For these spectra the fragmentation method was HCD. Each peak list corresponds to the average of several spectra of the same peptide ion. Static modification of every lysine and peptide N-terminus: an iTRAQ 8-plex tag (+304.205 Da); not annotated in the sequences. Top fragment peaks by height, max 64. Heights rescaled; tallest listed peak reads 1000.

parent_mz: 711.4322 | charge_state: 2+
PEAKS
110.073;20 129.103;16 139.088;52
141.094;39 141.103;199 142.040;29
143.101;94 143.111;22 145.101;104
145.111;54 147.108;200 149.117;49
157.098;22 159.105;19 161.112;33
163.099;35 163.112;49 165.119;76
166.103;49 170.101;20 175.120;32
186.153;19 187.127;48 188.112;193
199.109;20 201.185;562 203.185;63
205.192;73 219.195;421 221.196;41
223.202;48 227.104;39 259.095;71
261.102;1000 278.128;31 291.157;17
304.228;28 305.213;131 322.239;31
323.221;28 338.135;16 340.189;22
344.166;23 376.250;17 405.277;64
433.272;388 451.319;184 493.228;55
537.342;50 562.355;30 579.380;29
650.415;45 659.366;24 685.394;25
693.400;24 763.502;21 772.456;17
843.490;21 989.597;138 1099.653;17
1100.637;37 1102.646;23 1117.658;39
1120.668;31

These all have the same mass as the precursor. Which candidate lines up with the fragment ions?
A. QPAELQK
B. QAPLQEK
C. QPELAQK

C, QPELAQK.

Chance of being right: 99%
Peaks accounted for: whole tag (305.213), a1 (405.277), b1 (433.272), y1 (451.319), y2-NH3 (562.355), y2 (579.380), y3 (650.415), b3 (659.366), y4 (763.502), b4 (772.456), b5 (843.490), y6 (989.597)